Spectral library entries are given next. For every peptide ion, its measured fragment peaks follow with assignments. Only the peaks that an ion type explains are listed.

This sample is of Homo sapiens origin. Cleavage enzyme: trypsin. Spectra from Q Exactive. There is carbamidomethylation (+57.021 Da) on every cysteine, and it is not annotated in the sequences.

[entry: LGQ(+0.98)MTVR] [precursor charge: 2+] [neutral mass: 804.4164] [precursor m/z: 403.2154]
n,Mass,Int.,ion
1,692.340,1000,y6
2,635.317,206,y5
3,506.276,182,y4
4,674.328,78,y6-H2O
5,375.236,44,y3
6,175.119,33,y1
7,617.310,24,y5-H2O
8,171.113,19,b2
9,274.187,13,y2
10,358.210,12,y3-NH3
11,300.157,11,b3
12,143.118,11,a2
Certainty: 0.99